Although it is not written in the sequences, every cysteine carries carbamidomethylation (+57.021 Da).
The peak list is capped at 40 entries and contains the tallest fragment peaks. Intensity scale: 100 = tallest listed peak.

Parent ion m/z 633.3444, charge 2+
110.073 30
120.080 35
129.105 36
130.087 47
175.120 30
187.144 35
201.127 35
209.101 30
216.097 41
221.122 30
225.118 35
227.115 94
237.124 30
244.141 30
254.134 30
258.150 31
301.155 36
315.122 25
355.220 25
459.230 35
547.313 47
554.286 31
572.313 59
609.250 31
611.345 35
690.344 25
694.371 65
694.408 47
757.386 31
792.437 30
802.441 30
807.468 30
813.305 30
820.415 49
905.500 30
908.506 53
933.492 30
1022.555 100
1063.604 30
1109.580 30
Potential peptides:
1. SRNTIFTLGTR (strong)
Chemical formula: C54H92N18O17; Share of listed intensity explained: 34%; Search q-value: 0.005; Source protein: Vacuolar protein sorting-associated protein 52 homolog (Vps52, Q8C754); Residues the ladder does not order: S1-R2, T7-T10
Peak annotations:
110.073 30 unknown
120.080 35 imm F
129.105 36 unknown
130.087 47 unknown
175.120 30 y1
187.144 35 unknown
201.127 35 unknown
209.101 30 unknown
216.097 41 unknown
221.122 30 unknown
225.118 35 unknown
227.115 94 b2-NH3
237.124 30 unknown
244.141 30 b2
254.134 30 unknown
258.150 31 unknown
301.155 36 unknown
315.122 25 unknown
355.220 25 unknown
459.230 35 b4
547.313 47 y5
554.286 31 unknown
572.313 59 b5
609.250 31 unknown
611.345 35 unknown
690.344 25 unknown
694.371 65 unknown
694.408 47 unknown
757.386 31 unknown
792.437 30 unknown
802.441 30 unknown
807.468 30 y7
813.305 30 unknown
820.415 49 unknown
905.500 30 unknown
908.506 53 y8
933.492 30 unknown
1022.555 100 y9
1063.604 30 unknown
1109.580 30 unknown

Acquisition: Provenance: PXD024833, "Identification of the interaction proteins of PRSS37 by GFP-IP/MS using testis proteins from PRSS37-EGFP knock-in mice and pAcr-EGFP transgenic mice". The sample material stems from Mus musculus. Sample details: material: testis; genotype: PRSS37-EGFP knock-in heterozygous; extract: anti-GFP immunoprecipitation. Proteins were cut into peptides with trypsin. MS used: TripleTOF 5600.